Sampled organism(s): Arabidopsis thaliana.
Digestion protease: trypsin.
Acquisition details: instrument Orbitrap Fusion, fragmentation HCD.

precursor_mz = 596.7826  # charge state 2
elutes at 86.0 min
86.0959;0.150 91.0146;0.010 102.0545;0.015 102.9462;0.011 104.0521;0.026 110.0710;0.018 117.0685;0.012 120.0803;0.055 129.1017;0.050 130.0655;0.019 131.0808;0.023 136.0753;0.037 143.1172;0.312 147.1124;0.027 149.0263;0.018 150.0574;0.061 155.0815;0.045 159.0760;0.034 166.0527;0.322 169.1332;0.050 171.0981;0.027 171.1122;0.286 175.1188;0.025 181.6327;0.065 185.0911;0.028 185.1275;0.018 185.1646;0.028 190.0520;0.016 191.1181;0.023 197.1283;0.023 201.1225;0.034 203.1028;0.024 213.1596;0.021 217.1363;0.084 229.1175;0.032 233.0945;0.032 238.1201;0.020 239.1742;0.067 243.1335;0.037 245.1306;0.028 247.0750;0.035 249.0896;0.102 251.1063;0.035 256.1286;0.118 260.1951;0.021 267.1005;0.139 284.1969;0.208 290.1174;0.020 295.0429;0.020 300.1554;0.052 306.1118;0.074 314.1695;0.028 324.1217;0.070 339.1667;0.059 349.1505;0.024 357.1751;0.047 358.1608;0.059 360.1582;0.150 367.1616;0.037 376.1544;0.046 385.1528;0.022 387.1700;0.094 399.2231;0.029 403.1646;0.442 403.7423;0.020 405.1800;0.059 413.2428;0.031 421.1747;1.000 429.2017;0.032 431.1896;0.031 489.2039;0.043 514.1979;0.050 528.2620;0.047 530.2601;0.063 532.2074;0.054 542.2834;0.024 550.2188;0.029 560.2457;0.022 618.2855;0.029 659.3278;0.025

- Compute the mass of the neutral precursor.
  Evaluating 2 × (m/z − 1.00728) gives 1191.551 Da.

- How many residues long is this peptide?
  Residue count: 11.

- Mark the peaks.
    166.0527 y1 +M[Oxidation]
  267.1005 y2 +T
  324.1217 y3 +G
  421.1747 y4 +P
  550.2188 y5 +E
  171.1122 b2 +AV
  284.1969 b3 +L
  530.2601 b5 +MD
  203.1028 y2-64
  249.0896 y2-18
  306.1118 y3-18
  357.1751 y4-64
  403.1646 y4-18
  532.2074 y5-18
  143.1172 a2
  131.0808 int GT-28
  155.0815 int PG
  159.0760 int GT
  185.1646 int VL-28
  201.1225 int DL-28
  213.1596 int VL
  217.1363 int LM-28
  229.1175 int DL
  238.1201 int PGT-18
  243.1335 int LE
  245.1306 int LM
  247.0750 int MD
  256.1286 int PGT
  358.1608 int DLE
  360.1582 int LMD
  489.2039 int MDLE
  86.0959 Imm-L/I
  102.0545 Imm-E
  104.0521 Imm-M

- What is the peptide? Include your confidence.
    AVLMDLEPGTM[Oxidation] (prob. 99%)

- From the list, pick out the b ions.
  b2, b3 and b5.

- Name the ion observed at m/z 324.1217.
  That peak, m/z 324.1217, is y3: the last 3 residues (GTM), charge 1+.